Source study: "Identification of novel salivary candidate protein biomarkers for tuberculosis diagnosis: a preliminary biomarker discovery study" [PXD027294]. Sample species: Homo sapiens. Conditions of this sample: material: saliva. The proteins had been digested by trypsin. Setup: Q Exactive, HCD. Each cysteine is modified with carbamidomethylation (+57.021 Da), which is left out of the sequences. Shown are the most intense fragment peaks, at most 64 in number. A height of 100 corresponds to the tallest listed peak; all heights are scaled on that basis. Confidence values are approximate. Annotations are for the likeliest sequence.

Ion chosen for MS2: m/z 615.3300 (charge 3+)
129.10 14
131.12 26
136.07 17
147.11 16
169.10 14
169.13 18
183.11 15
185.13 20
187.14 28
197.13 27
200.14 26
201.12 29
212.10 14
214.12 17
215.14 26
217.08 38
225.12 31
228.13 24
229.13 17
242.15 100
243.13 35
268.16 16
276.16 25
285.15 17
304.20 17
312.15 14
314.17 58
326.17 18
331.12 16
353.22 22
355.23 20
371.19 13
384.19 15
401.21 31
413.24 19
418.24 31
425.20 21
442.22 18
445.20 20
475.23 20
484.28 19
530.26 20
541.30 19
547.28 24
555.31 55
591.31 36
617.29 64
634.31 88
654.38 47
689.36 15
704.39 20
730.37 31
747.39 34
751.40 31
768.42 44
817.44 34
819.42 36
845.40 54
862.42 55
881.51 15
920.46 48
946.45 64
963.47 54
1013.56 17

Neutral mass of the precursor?
The m/z less the proton mass (1.00728), all multiplied by 3, is 1842.968 Da.

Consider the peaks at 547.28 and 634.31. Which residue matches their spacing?
The two peaks differ by 87.03; this matches serine (S), residue mass 87.03.

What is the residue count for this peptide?
Residue count: 16.

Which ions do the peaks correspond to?
129.10 (y1-H2O), 147.11 (y1), 183.11 (LS-H2O internal), 187.14 (IT-CO internal), 197.13 (IT-H2O internal), 200.14 (NI-CO internal), 201.12 (LS internal), 214.12 (VN internal), 215.14 (IT internal), 217.08 (TD internal), 225.12 (b2-NH3), 228.13 (NI internal), 242.15 (b2), 243.13 (LE internal), 285.15 (AVN internal), 304.20 (y2), 314.17 (LEA internal), 331.12 (SEN internal), 355.23 (b3), 371.19 (QLE internal), 401.21 (y3-NH3), 413.24 (LEAV internal), 418.24 (y3), 442.22 (QLEA internal), 484.28 (b4), 530.26 (y4-NH3), 547.28 (y4), 555.31 (b5), 617.29 (y5-NH3), 634.31 (y5), 654.38 (b6), 730.37 (y6-NH3), 747.39 (y6), 751.40 (b7-NH3), 768.42 (b7), 845.40 (y7-NH3), 862.42 (y7), 881.51 (b8), 946.45 (y8-NH3), 963.47 (y8)

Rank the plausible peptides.
LQLEAVNITDLSENR[Deamidated]K
Assignment confidence: good